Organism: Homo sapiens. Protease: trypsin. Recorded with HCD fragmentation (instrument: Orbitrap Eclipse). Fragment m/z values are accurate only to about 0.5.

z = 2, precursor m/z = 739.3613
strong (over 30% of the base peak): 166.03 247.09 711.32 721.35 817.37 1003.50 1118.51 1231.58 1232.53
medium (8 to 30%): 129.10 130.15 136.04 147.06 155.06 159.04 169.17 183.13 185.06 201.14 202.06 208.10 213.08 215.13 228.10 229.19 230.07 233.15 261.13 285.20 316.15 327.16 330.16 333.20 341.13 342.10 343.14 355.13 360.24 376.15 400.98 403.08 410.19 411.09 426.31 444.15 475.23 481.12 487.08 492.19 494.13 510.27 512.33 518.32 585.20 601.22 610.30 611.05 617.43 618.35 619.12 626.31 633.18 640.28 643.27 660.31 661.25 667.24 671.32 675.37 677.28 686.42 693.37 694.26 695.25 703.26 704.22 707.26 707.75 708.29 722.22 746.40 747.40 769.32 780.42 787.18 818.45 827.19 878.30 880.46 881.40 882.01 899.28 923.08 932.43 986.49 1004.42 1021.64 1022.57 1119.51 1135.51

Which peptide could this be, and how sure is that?
- VM[Oxidation]LDWAEGNLWK [99%]

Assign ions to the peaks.
y10 (1231.58); y10 M+1 (1232.53); b2 (247.09); y9 (1118.51); y7 (817.37); y8 (1003.50); imm W (159.04); y6 (746.40); y9 M+1 (1119.51); y8 M+1 (1004.42); y7 M+1 (818.45); y1 (147.06); y2 (333.20); y5 (617.43); b3 (360.24); b4 (475.23); b5-H2O (643.27); y8-NH3 (986.49); y2-NH3 (316.15); b5 (661.25); y1-H2O (129.10)

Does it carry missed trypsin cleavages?
Zero missed sites.